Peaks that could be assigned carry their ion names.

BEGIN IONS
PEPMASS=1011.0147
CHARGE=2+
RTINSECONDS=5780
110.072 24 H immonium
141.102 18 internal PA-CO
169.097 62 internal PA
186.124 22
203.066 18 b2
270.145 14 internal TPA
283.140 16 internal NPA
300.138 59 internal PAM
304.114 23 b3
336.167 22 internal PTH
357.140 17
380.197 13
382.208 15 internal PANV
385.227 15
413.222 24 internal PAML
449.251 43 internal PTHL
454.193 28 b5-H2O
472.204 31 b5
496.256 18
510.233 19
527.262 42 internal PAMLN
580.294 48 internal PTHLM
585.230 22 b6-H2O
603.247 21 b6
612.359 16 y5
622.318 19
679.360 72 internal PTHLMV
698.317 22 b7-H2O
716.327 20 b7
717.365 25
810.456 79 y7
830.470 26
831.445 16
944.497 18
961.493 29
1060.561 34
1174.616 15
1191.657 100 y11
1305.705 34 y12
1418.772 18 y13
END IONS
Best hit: SDTPAMLNPANVPTHLMVL
ID confidence: 0.90
Other candidates: none close
Modifications: none; Molecular formula: C88H145N23O27S2; Mass error: +1.3 ppm; Matched intensity: 76%; Bond coverage: 8 of 18; Protein match: Constitutive coactivator of PPAR-gamma-like protein 1 (FAM120A, Q9NZB2); Protein positions: 697-715; Species: Homo sapiens; Residues the ladder does not order: S1-D2, P4-A5, P9-V12, P13-T14, H15-L19

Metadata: The sample was prepared from Homo sapiens. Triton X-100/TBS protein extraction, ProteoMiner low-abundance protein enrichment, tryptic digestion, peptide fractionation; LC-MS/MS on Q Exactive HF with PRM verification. Recorded for this sample: material: kidney tissue; method: LC-MS/MS, Q Exactive HF. Fragmentation | HCD.